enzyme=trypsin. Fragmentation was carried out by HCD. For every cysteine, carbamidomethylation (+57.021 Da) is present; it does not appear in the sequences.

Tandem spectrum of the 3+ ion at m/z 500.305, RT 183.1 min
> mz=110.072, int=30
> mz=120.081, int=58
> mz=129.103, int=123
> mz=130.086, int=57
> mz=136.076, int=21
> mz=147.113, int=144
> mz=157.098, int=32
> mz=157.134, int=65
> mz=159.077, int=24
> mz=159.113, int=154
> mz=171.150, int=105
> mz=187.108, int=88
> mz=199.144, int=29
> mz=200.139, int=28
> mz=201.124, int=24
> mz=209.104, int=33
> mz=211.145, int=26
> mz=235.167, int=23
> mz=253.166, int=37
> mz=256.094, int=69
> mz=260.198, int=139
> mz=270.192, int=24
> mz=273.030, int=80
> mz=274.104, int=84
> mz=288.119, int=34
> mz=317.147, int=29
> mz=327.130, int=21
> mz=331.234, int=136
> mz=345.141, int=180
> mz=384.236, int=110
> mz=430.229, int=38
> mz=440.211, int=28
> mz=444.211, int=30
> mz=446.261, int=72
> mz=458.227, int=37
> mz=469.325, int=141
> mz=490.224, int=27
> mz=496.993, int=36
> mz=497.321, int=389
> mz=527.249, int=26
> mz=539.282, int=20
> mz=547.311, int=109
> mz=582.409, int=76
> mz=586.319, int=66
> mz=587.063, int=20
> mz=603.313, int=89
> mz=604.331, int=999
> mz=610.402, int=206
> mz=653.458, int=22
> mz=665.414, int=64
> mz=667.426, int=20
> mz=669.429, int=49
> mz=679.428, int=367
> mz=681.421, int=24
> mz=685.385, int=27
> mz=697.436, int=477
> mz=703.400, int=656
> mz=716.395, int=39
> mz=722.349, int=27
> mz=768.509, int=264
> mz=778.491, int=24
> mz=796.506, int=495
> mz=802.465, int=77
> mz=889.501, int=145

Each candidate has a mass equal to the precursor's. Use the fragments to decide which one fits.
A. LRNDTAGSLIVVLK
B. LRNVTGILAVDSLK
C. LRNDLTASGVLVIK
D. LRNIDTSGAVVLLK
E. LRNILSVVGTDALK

Answer: E
Matched b and y fragment ions: 4 for A, 4 for B, 4 for C, 5 for D and 15 for E.

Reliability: very strong
Fragment ions: 147.113 (y1+) | 260.198 (y2+) | 331.234 (y3+) | 446.261 (y4+) | 547.311 (y5+) | 604.331 (y6+) | 703.400 (y7+) | 802.465 (y8+) | 889.501 (y9+) | 270.192 (b2+) | 384.236 (b3+) | 497.321 (b4+) | 610.402 (b5+) | 697.436 (b6+) | 796.506 (b7+) | 129.103 (y1-H2O+) | 130.086 (y1-NH3+) | 586.319 (y6-H2O+) | 685.385 (y7-H2O+) | 253.166 (b2-NH3+) | 679.428 (b6-H2O+) | 778.491 (b7-H2O+) | 469.325 (a4+) | 582.409 (a5+) | 768.509 (a7+) | 157.098 (int(VG)) | 159.077 (int(GT)) | 159.113 (int(SV-CO)) | 171.150 (int(VV-CO)) | 187.108 (int(SV)) | 199.144 (int(VV)) | 201.124 (int(LS)) | 256.094 (int(GTD-H2O)) | 274.104 (int(GTD)) | 288.119 (int(TDA)) | 345.141 (int(GTDA))